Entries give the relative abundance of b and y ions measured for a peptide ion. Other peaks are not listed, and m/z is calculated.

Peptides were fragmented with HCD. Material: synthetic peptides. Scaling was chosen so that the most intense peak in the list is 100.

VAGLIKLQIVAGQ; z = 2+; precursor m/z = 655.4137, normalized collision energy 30
m/z = 147.076 relInt = 91 label = y1
m/z = 171.113 relInt = 24 label = b2
m/z = 204.098 relInt = 100 label = y2
m/z = 228.134 relInt = 25 label = b3
m/z = 275.135 relInt = 53 label = y3
m/z = 341.218 relInt = 26 label = b4
m/z = 374.203 relInt = 15 label = y4
m/z = 412.274 relInt = 8 label = b8^2+
m/z = 454.302 relInt = 19 label = b5
m/z = 468.816 relInt = 8 label = b9^2+
m/z = 487.287 relInt = 5 label = y5
m/z = 518.350 relInt = 3 label = b10^2+
m/z = 553.868 relInt = 1 label = b11^2+
m/z = 582.397 relInt = 23 label = b6
m/z = 615.346 relInt = 2 label = y6
m/z = 695.481 relInt = 17 label = b7
m/z = 728.430 relInt = 1 label = y7
m/z = 823.540 relInt = 30 label = b8
m/z = 856.525 relInt = 11 label = y8
m/z = 936.624 relInt = 40 label = b9
m/z = 969.609 relInt = 11 label = y9
m/z = 1035.693 relInt = 19 label = b10
m/z = 1082.693 relInt = 1 label = y10
m/z = 1106.730 relInt = 12 label = b11
m/z = 1139.715 relInt = 6 label = y11
m/z = 1163.751 relInt = 6 label = b12
m/z = 1210.752 relInt = 1 label = y12

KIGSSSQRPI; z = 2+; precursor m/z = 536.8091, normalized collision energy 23
m/z = 132.102 relInt = 7 label = y1
m/z = 229.155 relInt = 17 label = y2
m/z = 242.186 relInt = 20 label = b2
m/z = 387.709 relInt = 5 label = y7^2+
m/z = 422.735 relInt = 13 label = b8^2+
m/z = 472.762 relInt = 10 label = y9^2+
m/z = 600.346 relInt = 8 label = y5
m/z = 687.378 relInt = 10 label = y6
m/z = 774.410 relInt = 6 label = y7
m/z = 831.432 relInt = 100 label = y8
m/z = 844.464 relInt = 9 label = b8
m/z = 944.516 relInt = 62 label = y9

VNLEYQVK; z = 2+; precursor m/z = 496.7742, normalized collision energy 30
m/z = 147.113 relInt = 26 label = y1
m/z = 214.119 relInt = 100 label = b2
m/z = 246.181 relInt = 16 label = y2
m/z = 327.203 relInt = 14 label = b3
m/z = 374.240 relInt = 9 label = y3
m/z = 390.219 relInt = 9 label = y6^2+
m/z = 447.240 relInt = 4 label = y7^2+
m/z = 456.245 relInt = 2 label = b4
m/z = 537.303 relInt = 83 label = y4
m/z = 666.346 relInt = 67 label = y5
m/z = 779.430 relInt = 97 label = y6
m/z = 893.473 relInt = 48 label = y7

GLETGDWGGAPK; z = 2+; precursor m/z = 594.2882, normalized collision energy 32
m/z = 147.113 relInt = 9 label = y1
m/z = 171.113 relInt = 88 label = b2
m/z = 244.166 relInt = 79 label = y2
m/z = 300.155 relInt = 15 label = b3
m/z = 308.166 relInt = 2 label = y6^2+
m/z = 315.203 relInt = 10 label = y3
m/z = 372.224 relInt = 14 label = y4
m/z = 401.203 relInt = 6 label = b4
m/z = 429.246 relInt = 51 label = y5
m/z = 444.714 relInt = 3 label = y9^2+
m/z = 509.235 relInt = 2 label = y10^2+
m/z = 565.777 relInt = 9 label = y11^2+
m/z = 615.325 relInt = 55 label = y6
m/z = 730.352 relInt = 19 label = y7
m/z = 787.373 relInt = 75 label = y8
m/z = 888.421 relInt = 100 label = y9
m/z = 944.411 relInt = 1 label = b10
m/z = 1017.464 relInt = 48 label = y10

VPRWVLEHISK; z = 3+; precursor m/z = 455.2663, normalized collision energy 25
m/z = 147.113 relInt = 3 label = y1
m/z = 197.128 relInt = 1 label = b2
m/z = 234.145 relInt = 6 label = y2
m/z = 242.648 relInt = 6 label = y4^2+
m/z = 270.158 relInt = 1 label = b4^2+
m/z = 307.169 relInt = 2 label = y5^2+
m/z = 319.692 relInt = 3 label = b5^2+
m/z = 347.229 relInt = 6 label = y3
m/z = 353.230 relInt = 1 label = b3
m/z = 363.711 relInt = 5 label = y6^2+
m/z = 376.234 relInt = 2 label = b6^2+
m/z = 413.245 relInt = 1 label = y7^2+
m/z = 440.756 relInt = 2 label = b7^2+
m/z = 484.288 relInt = 10 label = y4
m/z = 506.285 relInt = 1 label = y8^2+
m/z = 509.285 relInt = 10 label = b8^2+
m/z = 539.309 relInt = 5 label = b4
m/z = 565.827 relInt = 4 label = b9^2+
m/z = 584.335 relInt = 5 label = y9^2+
m/z = 609.343 relInt = 6 label = b10^2+
m/z = 613.330 relInt = 14 label = y5
m/z = 632.862 relInt = 100 label = y10^2+
m/z = 638.377 relInt = 13 label = b5
m/z = 726.414 relInt = 10 label = y6
m/z = 751.461 relInt = 3 label = b6
m/z = 825.483 relInt = 1 label = y7
m/z = 880.504 relInt = 5 label = b7
m/z = 1011.562 relInt = 1 label = y8
m/z = 1017.563 relInt = 1 label = b8

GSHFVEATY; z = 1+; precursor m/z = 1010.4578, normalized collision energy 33
m/z = 282.120 relInt = 100 label = b3
m/z = 429.188 relInt = 93 label = b4
m/z = 528.257 relInt = 42 label = b5
m/z = 657.299 relInt = 33 label = b6
m/z = 728.336 relInt = 19 label = b7
m/z = 866.404 relInt = 4 label = y7

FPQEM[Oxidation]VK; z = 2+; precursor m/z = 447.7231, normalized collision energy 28
m/z = 147.113 relInt = 4 label = y1
m/z = 245.128 relInt = 4 label = b2
m/z = 246.181 relInt = 1 label = y2
m/z = 325.663 relInt = 1 label = y5^2+
m/z = 373.187 relInt = 1 label = b3
m/z = 374.189 relInt = 100 label = y6^2+
m/z = 393.217 relInt = 2 label = y3
m/z = 522.259 relInt = 6 label = y4
m/z = 649.265 relInt = 1 label = b5
m/z = 650.318 relInt = 16 label = y5
m/z = 747.371 relInt = 16 label = y6

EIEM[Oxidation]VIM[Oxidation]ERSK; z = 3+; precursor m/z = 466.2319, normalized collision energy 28
m/z = 117.576 relInt = 1 label = y2^2+
m/z = 147.113 relInt = 3 label = y1
m/z = 195.627 relInt = 1 label = y3^2+
m/z = 234.145 relInt = 2 label = y2
m/z = 243.134 relInt = 5 label = b2
m/z = 260.148 relInt = 3 label = y4^2+
m/z = 333.666 relInt = 20 label = y5^2+
m/z = 372.177 relInt = 1 label = b3
m/z = 390.208 relInt = 59 label = y6^2+
m/z = 439.742 relInt = 65 label = y7^2+
m/z = 513.260 relInt = 58 label = y8^2+
m/z = 519.289 relInt = 8 label = y4
m/z = 577.781 relInt = 100 label = y9^2+
m/z = 634.323 relInt = 5 label = y10^2+
m/z = 666.324 relInt = 21 label = y5
m/z = 779.408 relInt = 13 label = y6
m/z = 878.476 relInt = 8 label = y7

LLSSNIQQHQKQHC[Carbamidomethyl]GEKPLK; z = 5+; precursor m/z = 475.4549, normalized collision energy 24
m/z = 147.113 relInt = 7 label = y1
m/z = 227.175 relInt = 37 label = b2
m/z = 357.250 relInt = 5 label = y3
m/z = 416.223 relInt = 5 label = y7^2+
m/z = 497.261 relInt = 9 label = y12^3+
m/z = 515.282 relInt = 6 label = b5
m/z = 539.947 relInt = 14 label = y13^3+
m/z = 582.634 relInt = 39 label = y14^3+
m/z = 620.328 relInt = 41 label = y15^3+
m/z = 658.343 relInt = 100 label = y16^3+
m/z = 687.353 relInt = 72 label = y17^3+
m/z = 716.364 relInt = 42 label = y18^3+
m/z = 745.388 relInt = 9 label = y12^2+

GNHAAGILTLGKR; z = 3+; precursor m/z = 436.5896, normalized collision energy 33
m/z = 152.111 relInt = 1 label = y2^2+
m/z = 172.072 relInt = 2 label = b2
m/z = 175.119 relInt = 25 label = y1
m/z = 180.621 relInt = 1 label = y3^2+
m/z = 237.163 relInt = 9 label = y4^2+
m/z = 287.687 relInt = 12 label = y5^2+
m/z = 303.214 relInt = 4 label = y2
m/z = 309.131 relInt = 11 label = b3
m/z = 311.159 relInt = 1 label = b7^2+
m/z = 344.229 relInt = 8 label = y6^2+
m/z = 360.235 relInt = 68 label = y3
m/z = 380.168 relInt = 10 label = b4
m/z = 418.225 relInt = 2 label = b9^2+
m/z = 429.282 relInt = 1 label = y8^2+
m/z = 451.205 relInt = 6 label = b5
m/z = 464.801 relInt = 6 label = y9^2+
m/z = 473.319 relInt = 61 label = y4
m/z = 500.319 relInt = 3 label = y10^2+
m/z = 508.226 relInt = 34 label = b6
m/z = 568.849 relInt = 3 label = y11^2+
m/z = 574.367 relInt = 100 label = y5
m/z = 621.310 relInt = 54 label = b7
m/z = 687.451 relInt = 26 label = y6
m/z = 734.394 relInt = 8 label = b8
m/z = 835.442 relInt = 3 label = b9
m/z = 857.557 relInt = 2 label = y8
m/z = 928.594 relInt = 2 label = y9

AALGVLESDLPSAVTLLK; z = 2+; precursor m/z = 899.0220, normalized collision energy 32
m/z = 143.081 relInt = 7 label = b2
m/z = 147.113 relInt = 6 label = y1
m/z = 256.166 relInt = 14 label = b3
m/z = 260.197 relInt = 11 label = y2
m/z = 313.187 relInt = 71 label = b4
m/z = 373.281 relInt = 8 label = y3
m/z = 412.255 relInt = 55 label = b5
m/z = 474.329 relInt = 36 label = y4
m/z = 525.340 relInt = 12 label = b6
m/z = 573.397 relInt = 12 label = y5
m/z = 644.434 relInt = 7 label = y6
m/z = 654.382 relInt = 9 label = b7
m/z = 731.466 relInt = 5 label = y7
m/z = 741.414 relInt = 2 label = b8
m/z = 828.519 relInt = 100 label = y8
m/z = 856.441 relInt = 10 label = b9
m/z = 941.603 relInt = 34 label = y9
m/z = 969.525 relInt = 4 label = b10
m/z = 1056.630 relInt = 27 label = y10
m/z = 1143.662 relInt = 68 label = y11
m/z = 1153.610 relInt = 1 label = b12
m/z = 1224.647 relInt = 1 label = b13
m/z = 1272.705 relInt = 69 label = y12
m/z = 1385.789 relInt = 82 label = y13
m/z = 1484.857 relInt = 6 label = y14
m/z = 1541.879 relInt = 11 label = y15

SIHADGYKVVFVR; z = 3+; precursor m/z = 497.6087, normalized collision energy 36
m/z = 175.119 relInt = 31 label = y1
m/z = 201.123 relInt = 3 label = b2
m/z = 274.187 relInt = 7 label = y2
m/z = 338.182 relInt = 22 label = b3
m/z = 374.247 relInt = 4 label = y6^2+
m/z = 409.219 relInt = 6 label = b4
m/z = 421.256 relInt = 47 label = y3
m/z = 484.290 relInt = 4 label = y8^2+
m/z = 486.251 relInt = 1 label = b9^2+
m/z = 520.324 relInt = 100 label = y4
m/z = 524.246 relInt = 7 label = b5
m/z = 541.803 relInt = 2 label = y9^2+
m/z = 577.322 relInt = 7 label = y10^2+
m/z = 581.268 relInt = 13 label = b6
m/z = 619.393 relInt = 73 label = y5
m/z = 645.851 relInt = 11 label = y11^2+
m/z = 744.331 relInt = 9 label = b7
m/z = 747.488 relInt = 14 label = y6
m/z = 872.426 relInt = 2 label = b8
m/z = 910.551 relInt = 2 label = y7
m/z = 967.572 relInt = 11 label = y8
m/z = 1082.599 relInt = 12 label = y9
m/z = 1153.636 relInt = 9 label = y10

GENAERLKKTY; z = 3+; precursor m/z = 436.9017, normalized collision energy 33
m/z = 182.081 relInt = 27 label = y1
m/z = 187.071 relInt = 34 label = b2
m/z = 283.129 relInt = 39 label = y2
m/z = 301.114 relInt = 4 label = b3
m/z = 404.756 relInt = 8 label = y6^2+
m/z = 411.224 relInt = 17 label = y3
m/z = 469.277 relInt = 13 label = y7^2+
m/z = 504.795 relInt = 46 label = y8^2+
m/z = 513.788 relInt = 3 label = b9^2+
m/z = 539.319 relInt = 7 label = y4
m/z = 561.817 relInt = 100 label = y9^2+
m/z = 564.312 relInt = 2 label = b10^2+
m/z = 626.338 relInt = 3 label = y10^2+
m/z = 652.403 relInt = 1 label = y5
m/z = 808.504 relInt = 2 label = y6
m/z = 898.474 relInt = 3 label = b8
m/z = 937.547 relInt = 6 label = y7

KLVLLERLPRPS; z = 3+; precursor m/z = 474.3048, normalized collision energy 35
m/z = 106.050 relInt = 6 label = y1
m/z = 203.103 relInt = 5 label = y2
m/z = 228.632 relInt = 1 label = y4^2+
m/z = 242.186 relInt = 2 label = b2
m/z = 341.255 relInt = 1 label = b3
m/z = 359.204 relInt = 1 label = y3
m/z = 363.224 relInt = 7 label = y6^2+
m/z = 427.746 relInt = 2 label = y7^2+
m/z = 454.339 relInt = 1 label = b4
m/z = 456.257 relInt = 5 label = y4
m/z = 484.288 relInt = 5 label = y8^2+
m/z = 540.830 relInt = 21 label = y9^2+
m/z = 567.423 relInt = 1 label = b5
m/z = 569.341 relInt = 4 label = y5
m/z = 590.364 relInt = 83 label = y10^2+
m/z = 646.906 relInt = 100 label = y11^2+
m/z = 696.465 relInt = 1 label = b6
m/z = 854.484 relInt = 1 label = y7
m/z = 967.568 relInt = 1 label = y8